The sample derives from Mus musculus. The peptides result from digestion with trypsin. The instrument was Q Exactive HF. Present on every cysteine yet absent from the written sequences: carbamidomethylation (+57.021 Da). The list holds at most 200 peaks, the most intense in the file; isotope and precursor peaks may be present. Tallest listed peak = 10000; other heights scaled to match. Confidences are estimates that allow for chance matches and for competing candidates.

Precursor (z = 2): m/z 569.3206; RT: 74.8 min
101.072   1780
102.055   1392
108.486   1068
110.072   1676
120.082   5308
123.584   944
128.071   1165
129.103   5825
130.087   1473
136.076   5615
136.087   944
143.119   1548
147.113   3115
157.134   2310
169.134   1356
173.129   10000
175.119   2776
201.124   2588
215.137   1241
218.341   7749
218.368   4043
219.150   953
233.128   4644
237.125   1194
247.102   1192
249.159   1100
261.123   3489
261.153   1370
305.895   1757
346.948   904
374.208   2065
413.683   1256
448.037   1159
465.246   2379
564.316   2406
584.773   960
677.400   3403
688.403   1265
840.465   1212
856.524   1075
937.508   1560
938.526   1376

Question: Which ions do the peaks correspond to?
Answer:
120.082,imm. F
129.103,y1-H2O
130.087,y1-NH3
136.076,imm. Y
147.113,y1
173.129,a2
201.124,b2
233.128,internal PY-CO
261.123,internal PY
261.153,y2
374.208,internal PYI
465.246,y4
564.316,y5
677.400,y6
840.465,y7
937.508,y8

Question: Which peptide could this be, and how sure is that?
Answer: TVPYIVGFNK
Estimated confidence: 99%
Also possible: -

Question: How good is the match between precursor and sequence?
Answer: Calc. m/z 569.3188, error +3.2 ppm.